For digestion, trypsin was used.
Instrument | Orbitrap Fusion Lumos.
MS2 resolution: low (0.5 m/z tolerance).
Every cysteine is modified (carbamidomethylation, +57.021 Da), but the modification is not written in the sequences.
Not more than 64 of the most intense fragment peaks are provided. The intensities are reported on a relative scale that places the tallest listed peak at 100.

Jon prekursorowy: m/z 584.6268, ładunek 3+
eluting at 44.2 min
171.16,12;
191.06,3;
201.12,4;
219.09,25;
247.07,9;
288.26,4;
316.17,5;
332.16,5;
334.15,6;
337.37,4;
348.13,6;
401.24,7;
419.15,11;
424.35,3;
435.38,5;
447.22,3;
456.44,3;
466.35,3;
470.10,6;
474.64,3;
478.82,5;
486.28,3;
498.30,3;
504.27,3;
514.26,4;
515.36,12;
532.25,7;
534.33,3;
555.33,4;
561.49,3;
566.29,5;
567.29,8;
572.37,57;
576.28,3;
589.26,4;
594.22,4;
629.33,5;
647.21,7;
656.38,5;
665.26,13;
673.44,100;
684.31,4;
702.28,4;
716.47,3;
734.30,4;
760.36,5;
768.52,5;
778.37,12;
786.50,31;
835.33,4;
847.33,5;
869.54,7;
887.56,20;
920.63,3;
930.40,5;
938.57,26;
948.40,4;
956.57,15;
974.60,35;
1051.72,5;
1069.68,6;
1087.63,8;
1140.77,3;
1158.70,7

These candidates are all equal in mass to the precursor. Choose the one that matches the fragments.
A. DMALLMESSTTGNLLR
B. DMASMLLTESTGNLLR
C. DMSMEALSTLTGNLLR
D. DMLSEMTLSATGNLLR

C
Ion matches (b and y): 10 for A, 9 for B, 17 for C and 11 for D.

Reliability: confident, 99%
Interpreted peaks:
y2: 288.26
y3: 401.24
y4: 515.36
y5: 572.37
y6: 673.44
y7: 786.50
y8: 887.56
y9: 974.60
y10: 1087.63
y11: 1158.70
b2: 247.07
b3: 334.15
b5: 594.22
b6: 665.26
b7: 778.37
y4-NH3: 498.30
y5-NH3: 555.33
y6-NH3: 656.38
y7-H2O: 768.52
y8-H2O: 869.54
y9-H2O: 956.57
y10-H2O: 1069.68
b3-H2O: 316.17
b4-H2O: 447.22
b5-H2O: 576.28
b6-H2O: 647.21
b7-H2O: 760.36
b8-H2O: 847.33
b9-H2O: 948.40
a2: 219.09